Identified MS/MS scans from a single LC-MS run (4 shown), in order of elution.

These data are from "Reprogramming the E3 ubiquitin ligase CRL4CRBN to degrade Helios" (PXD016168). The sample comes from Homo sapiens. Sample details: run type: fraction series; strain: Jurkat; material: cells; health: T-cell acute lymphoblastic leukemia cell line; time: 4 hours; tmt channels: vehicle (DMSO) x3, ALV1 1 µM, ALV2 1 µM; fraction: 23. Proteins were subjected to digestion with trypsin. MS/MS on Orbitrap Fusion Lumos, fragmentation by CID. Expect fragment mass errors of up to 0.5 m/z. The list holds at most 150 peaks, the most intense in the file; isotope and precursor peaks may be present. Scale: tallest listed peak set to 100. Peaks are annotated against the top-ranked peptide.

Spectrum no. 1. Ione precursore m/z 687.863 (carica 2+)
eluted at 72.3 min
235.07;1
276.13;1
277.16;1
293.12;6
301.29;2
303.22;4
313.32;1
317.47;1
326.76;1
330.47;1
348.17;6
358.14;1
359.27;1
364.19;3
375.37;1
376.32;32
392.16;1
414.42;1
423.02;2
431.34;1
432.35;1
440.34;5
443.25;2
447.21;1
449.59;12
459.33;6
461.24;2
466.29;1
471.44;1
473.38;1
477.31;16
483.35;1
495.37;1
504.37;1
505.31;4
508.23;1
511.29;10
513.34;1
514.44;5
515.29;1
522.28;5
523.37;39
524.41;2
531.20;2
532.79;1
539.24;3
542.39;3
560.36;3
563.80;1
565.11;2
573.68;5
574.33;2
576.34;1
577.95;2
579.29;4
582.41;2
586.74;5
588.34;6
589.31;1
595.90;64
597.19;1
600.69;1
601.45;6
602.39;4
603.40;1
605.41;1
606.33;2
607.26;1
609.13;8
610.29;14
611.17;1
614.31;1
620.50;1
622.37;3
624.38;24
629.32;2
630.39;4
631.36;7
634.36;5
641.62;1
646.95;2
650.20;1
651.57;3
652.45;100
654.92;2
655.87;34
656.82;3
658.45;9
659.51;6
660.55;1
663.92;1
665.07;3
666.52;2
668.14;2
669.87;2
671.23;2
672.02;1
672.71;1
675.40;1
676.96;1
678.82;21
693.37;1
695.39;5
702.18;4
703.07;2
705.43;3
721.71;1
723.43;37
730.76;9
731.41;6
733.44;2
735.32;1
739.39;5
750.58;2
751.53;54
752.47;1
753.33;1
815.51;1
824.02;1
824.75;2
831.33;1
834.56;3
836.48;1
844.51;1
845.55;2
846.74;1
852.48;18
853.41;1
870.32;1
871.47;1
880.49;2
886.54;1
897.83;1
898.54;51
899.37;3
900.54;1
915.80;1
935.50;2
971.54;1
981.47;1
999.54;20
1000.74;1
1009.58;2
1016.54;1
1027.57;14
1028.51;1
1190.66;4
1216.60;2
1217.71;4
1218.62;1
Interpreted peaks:
376.32	y1 +K(+229.16)
523.37	y2 +M(+15.99)
652.45	y3 +E
751.53	y4 +V
898.54	y5 +F
1027.57	y6 +E
514.44	y6++
1190.66	y7 +Y
595.90	y7++
631.36	y8++ +A
348.17	b3 +IAY
477.31	b4 +E
624.38	b5 +F
723.43	b6 +V
852.48	b7 +E
999.54	b8 +M(+15.99)
634.36	y3-H2O
733.44	y4-H2O
459.33	b4-H2O
606.33	b5-H2O
705.43	b6-H2O
834.56	b7-H2O
695.39	a6
678.82	parent-H2O++
524.41	y2 isotope
607.26	b5-H2O isotope
752.47	y4 isotope
853.41	b7 isotope
899.37	y5 isotope
1000.74	b8 isotope
1028.51	y6 isotope
Suggested sequence: IAYEFVEM(+15.99)K(+229.16)
How sure: very high, 99%

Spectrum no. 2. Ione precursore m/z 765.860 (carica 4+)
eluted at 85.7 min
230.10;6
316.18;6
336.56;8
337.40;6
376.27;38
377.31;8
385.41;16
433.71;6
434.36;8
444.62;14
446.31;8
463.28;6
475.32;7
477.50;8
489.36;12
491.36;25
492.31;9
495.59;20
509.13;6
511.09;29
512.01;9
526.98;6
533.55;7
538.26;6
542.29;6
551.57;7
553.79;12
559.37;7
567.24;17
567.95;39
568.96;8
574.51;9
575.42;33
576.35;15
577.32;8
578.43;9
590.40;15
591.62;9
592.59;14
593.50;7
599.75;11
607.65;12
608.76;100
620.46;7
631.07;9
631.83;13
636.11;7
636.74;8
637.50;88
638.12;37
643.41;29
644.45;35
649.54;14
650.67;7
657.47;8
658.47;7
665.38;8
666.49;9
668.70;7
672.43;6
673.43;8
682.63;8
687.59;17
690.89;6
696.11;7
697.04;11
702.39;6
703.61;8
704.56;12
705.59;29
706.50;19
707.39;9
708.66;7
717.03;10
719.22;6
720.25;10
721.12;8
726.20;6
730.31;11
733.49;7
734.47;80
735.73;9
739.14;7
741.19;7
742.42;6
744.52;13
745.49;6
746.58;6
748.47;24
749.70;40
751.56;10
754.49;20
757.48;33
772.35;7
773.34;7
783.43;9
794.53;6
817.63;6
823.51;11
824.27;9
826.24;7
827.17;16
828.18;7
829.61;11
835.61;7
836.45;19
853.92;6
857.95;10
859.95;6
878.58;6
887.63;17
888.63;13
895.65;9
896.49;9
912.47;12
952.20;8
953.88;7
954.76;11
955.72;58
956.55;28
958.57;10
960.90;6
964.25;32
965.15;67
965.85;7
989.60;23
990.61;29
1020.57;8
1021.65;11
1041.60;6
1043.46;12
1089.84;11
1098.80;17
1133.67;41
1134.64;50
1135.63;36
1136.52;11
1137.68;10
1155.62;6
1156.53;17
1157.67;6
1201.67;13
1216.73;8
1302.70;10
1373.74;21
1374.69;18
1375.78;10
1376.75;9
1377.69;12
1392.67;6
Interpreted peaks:
376.27	y1 +K(+229.16)
491.36	y2 +D
592.59	y3 +T
649.54	y4 +G
477.50	y7++ +C(+57.02)SG
1155.62	y9 +SD
578.43	y9++
835.61	y14++
964.25	y16++ +PC(+57.02)
575.42	b3 +(+229.16)-GQC(+57.02)
672.43	b4 +P
1133.67	b9
744.52	b12++ +PC(+57.02)P
1373.74	b11-NH3
377.31	y1 isotope
492.31	y2 isotope
576.35	b3 isotope
593.50	y3 isotope
650.67	y4 isotope
1374.69	b11-NH3 isotope
Suggested sequence: (+229.16)-GQC(+57.02)PPPPGLPC(+57.02)PC(+57.02)TGVSDC(+57.02)SGGTDK(+229.16) as its M+1 isotope
How sure: high, 90%

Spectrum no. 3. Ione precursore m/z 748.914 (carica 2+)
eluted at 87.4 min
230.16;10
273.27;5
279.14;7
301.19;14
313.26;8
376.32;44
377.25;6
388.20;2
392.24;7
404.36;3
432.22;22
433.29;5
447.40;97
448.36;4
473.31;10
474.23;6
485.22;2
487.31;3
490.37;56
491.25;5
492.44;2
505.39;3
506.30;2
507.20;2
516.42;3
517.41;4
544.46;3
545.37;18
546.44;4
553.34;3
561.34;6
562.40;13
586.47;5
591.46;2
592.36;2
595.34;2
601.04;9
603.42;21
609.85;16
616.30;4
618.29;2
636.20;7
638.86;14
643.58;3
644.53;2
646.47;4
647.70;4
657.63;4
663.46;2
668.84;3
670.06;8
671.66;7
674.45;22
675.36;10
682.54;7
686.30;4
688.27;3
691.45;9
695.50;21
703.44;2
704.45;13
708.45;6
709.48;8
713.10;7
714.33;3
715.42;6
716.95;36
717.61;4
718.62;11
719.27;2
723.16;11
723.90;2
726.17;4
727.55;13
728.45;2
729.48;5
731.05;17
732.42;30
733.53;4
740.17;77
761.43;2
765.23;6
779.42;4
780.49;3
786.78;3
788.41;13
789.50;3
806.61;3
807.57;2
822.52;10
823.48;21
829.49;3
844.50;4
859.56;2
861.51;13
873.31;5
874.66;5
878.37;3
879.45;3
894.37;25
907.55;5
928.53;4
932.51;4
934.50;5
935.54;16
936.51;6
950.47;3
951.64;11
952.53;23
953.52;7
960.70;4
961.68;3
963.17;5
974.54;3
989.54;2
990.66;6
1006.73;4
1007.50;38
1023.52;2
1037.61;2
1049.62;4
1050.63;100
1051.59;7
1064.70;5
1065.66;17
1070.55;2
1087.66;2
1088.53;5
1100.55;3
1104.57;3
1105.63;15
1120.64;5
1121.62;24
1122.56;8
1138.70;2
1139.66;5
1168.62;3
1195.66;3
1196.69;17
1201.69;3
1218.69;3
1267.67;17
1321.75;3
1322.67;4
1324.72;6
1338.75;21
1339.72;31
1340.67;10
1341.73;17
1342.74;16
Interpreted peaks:
376.32	y1 +K(+229.16)
447.40	y2 +A
562.40	y3 +N(+0.98)
709.48	y4 +F
823.48	y5 +N
952.53	y6 +E
1065.66	y7 +I
1196.69	y8 +M
301.19	b1 +(+229.16)-A
432.22	b2 +M
545.37	b3 +I
674.45	b4 +E
788.41	b5 +N
935.54	b6 +F
1050.63	b7 +N(+0.98)
1121.62	b8 +A
691.45	y4-H2O
934.50	y6-H2O
1104.57	b8-NH3
273.27	a1
404.36	a2
517.41	a3
740.17	parent-H2O++
377.25	y1 isotope
433.29	b2 isotope
448.36	y2 isotope
546.44	b3 isotope
675.36	b4 isotope
789.50	b5 isotope
936.51	b6 isotope
953.52	y6 isotope
1051.59	b7 isotope
1122.56	b8 isotope
Suggested sequence: (+229.16)-AMIENFN(+0.98)AK(+229.16)
How sure: very high, 98%

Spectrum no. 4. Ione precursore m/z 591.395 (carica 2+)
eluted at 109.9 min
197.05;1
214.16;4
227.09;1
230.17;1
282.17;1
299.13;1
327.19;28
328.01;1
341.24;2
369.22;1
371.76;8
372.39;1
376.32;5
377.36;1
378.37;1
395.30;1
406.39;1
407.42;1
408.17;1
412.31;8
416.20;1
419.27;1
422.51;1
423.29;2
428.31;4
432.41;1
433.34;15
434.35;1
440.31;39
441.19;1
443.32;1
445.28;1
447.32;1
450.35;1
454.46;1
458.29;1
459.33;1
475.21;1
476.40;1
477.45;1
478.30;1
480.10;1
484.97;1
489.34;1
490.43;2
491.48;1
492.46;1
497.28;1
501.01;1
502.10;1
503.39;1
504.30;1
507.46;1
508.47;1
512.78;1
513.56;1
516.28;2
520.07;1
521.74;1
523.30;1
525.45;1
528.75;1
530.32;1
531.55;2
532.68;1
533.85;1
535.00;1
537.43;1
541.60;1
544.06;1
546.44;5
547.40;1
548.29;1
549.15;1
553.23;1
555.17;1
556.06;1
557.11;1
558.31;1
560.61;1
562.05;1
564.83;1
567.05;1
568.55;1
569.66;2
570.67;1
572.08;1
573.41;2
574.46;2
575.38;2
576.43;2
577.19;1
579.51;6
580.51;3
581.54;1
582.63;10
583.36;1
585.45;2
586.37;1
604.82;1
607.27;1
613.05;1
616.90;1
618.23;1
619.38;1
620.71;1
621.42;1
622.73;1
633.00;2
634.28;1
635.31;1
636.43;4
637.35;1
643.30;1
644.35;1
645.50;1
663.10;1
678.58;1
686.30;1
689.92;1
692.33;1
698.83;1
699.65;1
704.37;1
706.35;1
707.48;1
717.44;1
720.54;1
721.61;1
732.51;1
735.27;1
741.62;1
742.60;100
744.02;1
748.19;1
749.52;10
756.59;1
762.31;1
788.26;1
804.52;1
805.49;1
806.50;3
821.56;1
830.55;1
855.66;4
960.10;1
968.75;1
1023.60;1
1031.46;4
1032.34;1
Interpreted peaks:
376.32	y1 +K(+229.16)
433.34	y2 +G
546.44	y3 +I
742.60	y5 +PV
371.76	y5++
855.66	y6 +I
428.31	y6++
214.16	b2 +VN
327.19	b3 +I
440.31	b4 +I
636.43	b6 +PV
749.52	b7 +I
806.50	b8 +G
412.31	a4
582.63	parent-H2O++
377.36	y1 isotope
434.35	y2 isotope
441.19	b4 isotope
547.40	y3 isotope
637.35	b6 isotope
Suggested sequence: VNIIPVIGK(+229.16)
How sure: very high, 99%